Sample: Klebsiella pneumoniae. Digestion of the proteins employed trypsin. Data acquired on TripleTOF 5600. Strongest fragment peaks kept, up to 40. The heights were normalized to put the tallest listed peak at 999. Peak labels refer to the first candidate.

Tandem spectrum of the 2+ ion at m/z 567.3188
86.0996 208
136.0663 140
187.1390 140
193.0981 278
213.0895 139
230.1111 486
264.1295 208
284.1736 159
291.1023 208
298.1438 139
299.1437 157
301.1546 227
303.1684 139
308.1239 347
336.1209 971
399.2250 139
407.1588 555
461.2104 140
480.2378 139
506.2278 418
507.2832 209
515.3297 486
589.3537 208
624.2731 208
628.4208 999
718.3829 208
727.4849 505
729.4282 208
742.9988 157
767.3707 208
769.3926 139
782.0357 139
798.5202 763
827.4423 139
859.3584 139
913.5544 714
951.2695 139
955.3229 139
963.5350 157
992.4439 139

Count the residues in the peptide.
The peptide is 10 residues long.

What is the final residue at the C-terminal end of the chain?
Arginine, i.e. R.

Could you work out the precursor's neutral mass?
1132.623 Da. Working: subtract the proton mass 1.00728 from the m/z, then multiply by 2.

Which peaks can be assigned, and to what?
mz,ion
515.3297,y5
628.4208,y6
727.4849,y7
798.5202,y8
913.5544,y9
336.1209,b2
407.1588,b3
506.2278,b4
718.3829,b6
193.0981,a1
308.1239,a2
399.2250,int DAVL

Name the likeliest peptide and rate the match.
[Carbamidomethyl]-YDAVLVAIGR
Reliability: 90%

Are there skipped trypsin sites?
It has none.